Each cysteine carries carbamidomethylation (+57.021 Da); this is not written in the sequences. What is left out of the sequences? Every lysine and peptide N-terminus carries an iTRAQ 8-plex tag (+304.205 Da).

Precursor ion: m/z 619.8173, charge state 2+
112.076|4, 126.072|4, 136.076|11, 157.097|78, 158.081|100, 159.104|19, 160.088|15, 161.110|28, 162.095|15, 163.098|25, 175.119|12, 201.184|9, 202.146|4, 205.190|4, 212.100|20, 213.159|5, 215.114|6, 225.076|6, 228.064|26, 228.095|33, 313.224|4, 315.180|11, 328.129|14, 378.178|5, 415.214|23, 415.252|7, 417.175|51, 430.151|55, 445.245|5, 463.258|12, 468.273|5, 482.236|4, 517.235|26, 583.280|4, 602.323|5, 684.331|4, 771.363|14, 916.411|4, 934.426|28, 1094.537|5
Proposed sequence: YSTTSYGR
Match confidence: 90%
Modified residues: only the fixed ones
Theoretical neutral mass: 1237.6246 Da
Error: -3.6 ppm
Share of listed intensity explained: 9%
From protein: Small ribosomal subunit protein mS35 mitochondrial conserved domain-containing protein (PTTT1_LOCUS47649, A0A8J9T5H3)
Position in protein: 84-91
Residues whose order the peaks leave open: S5-G7
Ion assignments: Y immonium = 136.076 | y1 = 175.119 | y2-NH3 = 215.114 | y3-NH3 = 378.178 | b1 = 468.273 | y4 = 482.236 | y5 = 583.280 | y6 = 684.331 | y7 = 771.363

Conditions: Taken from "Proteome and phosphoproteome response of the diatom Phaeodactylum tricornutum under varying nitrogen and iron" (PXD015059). Species sampled: Phaeodactylum tricornutum. Sample details: material: cells. Digestion protease: trypsin. Instrument: LTQ Orbitrap Velos.